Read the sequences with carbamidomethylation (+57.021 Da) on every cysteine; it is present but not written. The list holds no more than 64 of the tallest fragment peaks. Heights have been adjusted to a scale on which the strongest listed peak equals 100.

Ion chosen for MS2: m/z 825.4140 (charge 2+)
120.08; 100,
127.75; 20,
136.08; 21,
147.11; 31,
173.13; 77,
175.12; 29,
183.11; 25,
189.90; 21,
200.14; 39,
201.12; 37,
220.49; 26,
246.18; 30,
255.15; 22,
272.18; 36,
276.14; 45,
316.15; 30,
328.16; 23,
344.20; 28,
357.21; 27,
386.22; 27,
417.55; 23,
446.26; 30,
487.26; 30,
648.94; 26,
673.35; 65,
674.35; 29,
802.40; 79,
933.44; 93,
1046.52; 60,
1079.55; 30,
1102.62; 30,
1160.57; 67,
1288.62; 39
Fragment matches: 120.08 = imm F; 933.44 = y7; 802.40 = y6; 1160.57 = y9; 673.35 = y5; 1046.52 = y8; 276.14 = int FQ; 1288.62 = y10; 272.18 = y2; 487.26 = y4; 175.12 = y1; 344.20 = b3-H2O; 386.22 = y3; 255.15 = y2-NH3
Candidates: {"LTFQNLMEWTNPR": "secure"}
Mods: none; Error: +6.2 ppm; Cleavages seen: 10 of 12; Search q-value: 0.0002; From protein: Serpin B7 (SERPINB7, O75635); Position in protein: 253-265; Neutral mass: 1648.813 Da; Stretches of unproven order: L1-F3

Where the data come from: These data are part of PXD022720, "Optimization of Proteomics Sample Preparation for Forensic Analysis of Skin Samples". The biological source of the sample is Homo sapiens. Sample conditions: material: epidermal skin (pooled from donors); extract: ProteaseMAX surfactant; time: 16 h trypsin digestion; digestion temperature: 37 °C. enzyme=trypsin. Source instrument: Q Exactive.